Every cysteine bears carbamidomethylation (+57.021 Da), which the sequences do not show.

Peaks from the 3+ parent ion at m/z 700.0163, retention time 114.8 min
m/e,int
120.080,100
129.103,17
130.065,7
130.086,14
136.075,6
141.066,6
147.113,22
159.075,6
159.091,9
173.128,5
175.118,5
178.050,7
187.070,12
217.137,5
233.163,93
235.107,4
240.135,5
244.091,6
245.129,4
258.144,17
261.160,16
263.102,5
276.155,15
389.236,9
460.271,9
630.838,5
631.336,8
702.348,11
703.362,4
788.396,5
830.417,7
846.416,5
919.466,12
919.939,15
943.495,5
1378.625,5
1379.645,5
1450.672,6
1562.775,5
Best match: FIFDTVDIRDTWEALEK 0.90
Mods: none
Formula: C97H144N22O30
Monoisotopic mass: 2097.0419 Da
Share of listed intensity explained: 71%
Backbone bonds with an ion: 7 of 16
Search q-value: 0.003
Order not fixed by the main ion series: F1-I2, F3-D4, T5-D7, I8-E13
Fragment matches: [(147.113, "y1"), (276.155, "y2"), (389.236, "y3"), (460.271, "y4"), (630.838, "y10++"), (788.396, "y13++"), (919.466, "y15++"), (261.160, "b2"), (129.103, "y1-H2O"), (130.086, "y1-NH3"), (258.144, "y2-H2O"), (846.416, "b14-H2O++"), (233.163, "a2"), (235.107, "int(FD-CO)"), (263.102, "int(FD)"), (120.080, "immonium F"), (159.091, "immonium W")]

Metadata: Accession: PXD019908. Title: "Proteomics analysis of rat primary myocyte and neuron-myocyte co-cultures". The sample analysed here came from Rattus norvegicus. The proteins had been digested by trypsin. MS instrument: Q Exactive.